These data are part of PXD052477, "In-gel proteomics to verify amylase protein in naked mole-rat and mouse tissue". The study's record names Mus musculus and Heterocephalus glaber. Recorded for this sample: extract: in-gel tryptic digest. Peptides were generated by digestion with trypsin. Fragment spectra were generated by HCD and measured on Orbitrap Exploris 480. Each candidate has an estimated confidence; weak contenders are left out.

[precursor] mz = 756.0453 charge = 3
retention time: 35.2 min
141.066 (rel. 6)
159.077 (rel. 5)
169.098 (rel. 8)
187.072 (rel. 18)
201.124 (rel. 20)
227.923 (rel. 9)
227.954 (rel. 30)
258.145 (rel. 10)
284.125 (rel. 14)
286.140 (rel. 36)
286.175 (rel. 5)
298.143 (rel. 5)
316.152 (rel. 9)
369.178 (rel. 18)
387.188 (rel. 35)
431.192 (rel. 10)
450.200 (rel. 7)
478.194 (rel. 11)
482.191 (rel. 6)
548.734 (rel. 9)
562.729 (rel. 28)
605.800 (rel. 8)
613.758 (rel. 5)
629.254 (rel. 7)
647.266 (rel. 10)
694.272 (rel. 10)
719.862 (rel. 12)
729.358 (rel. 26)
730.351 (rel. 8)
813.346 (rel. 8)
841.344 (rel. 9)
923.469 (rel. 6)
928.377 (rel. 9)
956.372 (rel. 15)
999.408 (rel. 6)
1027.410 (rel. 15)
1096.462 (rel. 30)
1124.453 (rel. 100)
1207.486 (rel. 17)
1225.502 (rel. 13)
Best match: TALAM(+15.99)GADRGIHVEVPAAEADR
Probability correct: 60%
Lower-ranked matches: none of these (40%)
What each peak is:
141.066 (rel. 6) "?"
159.077 (rel. 5) "?"
169.098 (rel. 8) "?"
187.072 (rel. 18) "?"
201.124 (rel. 20) "?"
227.923 (rel. 9) "?"
227.954 (rel. 30) "?"
258.145 (rel. 10) "?"
284.125 (rel. 14) "?"
286.140 (rel. 36) "?"
286.175 (rel. 5) "b_3+"
298.143 (rel. 5) "?"
316.152 (rel. 9) "?"
369.178 (rel. 18) "?"
387.188 (rel. 35) "?"
431.192 (rel. 10) "?"
450.200 (rel. 7) "?"
478.194 (rel. 11) "?"
482.191 (rel. 6) "?"
548.734 (rel. 9) "?"
562.729 (rel. 28) "?"
605.800 (rel. 8) "b_12++"
613.758 (rel. 5) "?"
629.254 (rel. 7) "?"
647.266 (rel. 10) "?"
694.272 (rel. 10) "?"
719.862 (rel. 12) "b_14++"
729.358 (rel. 26) "y_7+"
730.351 (rel. 8) "?"
813.346 (rel. 8) "?"
841.344 (rel. 9) "?"
923.469 (rel. 6) "?"
928.377 (rel. 9) "?"
956.372 (rel. 15) "?"
999.408 (rel. 6) "?"
1027.410 (rel. 15) "?"
1096.462 (rel. 30) "?"
1124.453 (rel. 100) "?"
1207.486 (rel. 17) "?"
1225.502 (rel. 13) "?"